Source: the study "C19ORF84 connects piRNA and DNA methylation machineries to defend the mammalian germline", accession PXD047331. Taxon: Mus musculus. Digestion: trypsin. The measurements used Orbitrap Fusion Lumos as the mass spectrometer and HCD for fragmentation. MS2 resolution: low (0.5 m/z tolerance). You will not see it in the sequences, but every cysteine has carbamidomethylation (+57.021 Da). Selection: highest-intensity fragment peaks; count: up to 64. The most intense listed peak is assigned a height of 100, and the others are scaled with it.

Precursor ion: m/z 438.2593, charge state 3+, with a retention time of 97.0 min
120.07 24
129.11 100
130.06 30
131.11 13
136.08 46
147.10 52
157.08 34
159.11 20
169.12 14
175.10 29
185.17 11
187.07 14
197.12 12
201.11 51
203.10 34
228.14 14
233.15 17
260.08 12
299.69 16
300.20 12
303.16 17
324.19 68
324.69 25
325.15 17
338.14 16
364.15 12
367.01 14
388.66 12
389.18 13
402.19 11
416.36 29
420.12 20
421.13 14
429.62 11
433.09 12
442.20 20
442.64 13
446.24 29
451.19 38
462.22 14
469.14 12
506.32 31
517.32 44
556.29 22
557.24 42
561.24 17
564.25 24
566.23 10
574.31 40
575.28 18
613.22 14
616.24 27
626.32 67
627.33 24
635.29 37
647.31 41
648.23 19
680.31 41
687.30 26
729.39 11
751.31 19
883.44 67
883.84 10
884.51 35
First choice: SDVKPVIQWLK (almost certain)
Modified residues: none; Formula: C62H101N15O16; Monoisotopic mass: 1311.7551 Da; Precursor error: +0.8 ppm; Intensity explained: 36%; Backbone bonds with an ion: 8 of 10; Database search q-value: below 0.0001; Precursor neutral mass: 1311.756 Da; Order not fixed by the main ion series: S1-D2, P5-V6
Ions assigned: 129.11 is y1-H2O; 147.10 is y1; 159.11 is Imm-W; 175.10 is a2; 203.10 is b2; 260.08 is y2; 402.19 is a4; 442.20 is y7++; 446.24 is y3; 506.32 is y8++; 556.29 is y4-H2O or y9++; 574.31 is y4; 575.28 is y4 13C; 626.32 is b6; 627.33 is b6 13C; 687.30 is y5; 883.44 is y7